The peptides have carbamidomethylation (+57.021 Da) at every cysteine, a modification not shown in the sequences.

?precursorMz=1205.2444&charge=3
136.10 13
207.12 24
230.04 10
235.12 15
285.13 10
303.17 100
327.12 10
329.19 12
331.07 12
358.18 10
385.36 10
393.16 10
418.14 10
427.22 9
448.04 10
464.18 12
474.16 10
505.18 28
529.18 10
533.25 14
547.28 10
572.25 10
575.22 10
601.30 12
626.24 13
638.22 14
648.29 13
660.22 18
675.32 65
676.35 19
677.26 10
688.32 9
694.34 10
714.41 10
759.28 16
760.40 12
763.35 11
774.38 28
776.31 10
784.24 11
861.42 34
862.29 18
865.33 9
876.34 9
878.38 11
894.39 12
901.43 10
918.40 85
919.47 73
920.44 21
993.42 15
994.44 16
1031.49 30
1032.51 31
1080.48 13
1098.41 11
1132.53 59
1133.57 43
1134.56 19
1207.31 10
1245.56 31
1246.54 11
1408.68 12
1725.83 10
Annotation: 136.10 = Y immonium, 207.12 = a2, 235.12 = b2, 285.13 = y2-18, 303.17 = y2, 418.14 = y3, 505.18 = y4, 533.25 = b5, 601.30 = y5-17, 626.24 = b12(2+), 648.29 = b6, 675.32 = y6, 676.35 = y6 M+1, 763.35 = b7, 774.38 = y7, 861.42 = y8, 862.29 = y8 M+1, 876.34 = b8-18, 894.39 = b8, 901.43 = y9-17, 918.40 = y9, 993.42 = b9, 1031.49 = y10, 1080.48 = b10, 1132.53 = y11, 1133.57 = y11 M+1, 1245.56 = y12, 1246.54 = y12 M+1, 1408.68 = y13
Assignment: AYLGKDDMVSNGYTNIFSNDYLTLGSVGISDQR, probability 99%
PTMs: none | Monoisotopic mass: 3612.7042 Da | Precursor error: +2.0 ppm | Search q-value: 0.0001 | Source protein: Hemolysin-type calcium-binding region (Tery_0419, Q119E3) | Location: 199-231 | Taxon: Trichodesmium erythraeum | Measured neutral mass: 3612.711 Da

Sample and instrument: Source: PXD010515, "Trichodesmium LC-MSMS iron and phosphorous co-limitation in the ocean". Organism: Trichodesmium erythraeum IMS101. Experimental condition: strain: IMS101. Proteins were digested with trypsin. MS/MS acquired on Orbitrap Fusion. Fragments were measured at unit resolution, so match them within 0.5 m/z.